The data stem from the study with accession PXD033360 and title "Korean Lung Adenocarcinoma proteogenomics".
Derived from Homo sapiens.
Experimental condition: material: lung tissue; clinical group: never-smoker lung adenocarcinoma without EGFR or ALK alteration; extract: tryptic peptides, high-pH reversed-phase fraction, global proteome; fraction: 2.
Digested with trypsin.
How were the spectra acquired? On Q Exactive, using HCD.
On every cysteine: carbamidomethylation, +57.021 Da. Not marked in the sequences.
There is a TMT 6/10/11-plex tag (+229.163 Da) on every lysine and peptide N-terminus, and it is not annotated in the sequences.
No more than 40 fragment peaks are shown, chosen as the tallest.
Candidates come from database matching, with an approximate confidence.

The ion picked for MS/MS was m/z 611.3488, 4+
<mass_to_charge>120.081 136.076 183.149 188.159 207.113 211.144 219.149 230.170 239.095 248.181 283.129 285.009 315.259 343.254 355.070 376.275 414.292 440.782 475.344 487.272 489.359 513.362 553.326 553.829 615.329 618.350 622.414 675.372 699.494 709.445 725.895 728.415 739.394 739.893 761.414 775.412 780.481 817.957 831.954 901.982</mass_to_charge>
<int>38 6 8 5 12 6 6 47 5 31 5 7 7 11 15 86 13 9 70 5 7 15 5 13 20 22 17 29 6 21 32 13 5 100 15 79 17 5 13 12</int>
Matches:
1. IAVPRNPEENEAIASFVK [firm]
Modifications: only the fixed ones
Precursor error: -0.9 ppm
Backbone bonds with an ion: 14 of 17
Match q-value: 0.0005
Observed mass: 2441.366 Da
Peak assignments: {"376.275": "y1", "475.344": "y2", "622.414": "y3", "709.445": "y4", "780.481": "y5", "343.254": "b1", "414.292": "b2", "513.362": "b3", "440.782": "b6^2", "553.829": "b8^2", "618.350": "b9^2", "675.372": "b10^2", "739.893": "b11^2", "775.412": "b12^2", "831.954": "b13^2", "901.982": "b15-H2O^2", "315.259": "a1", "120.081": "F immonium", "230.170": "cleaved tag"}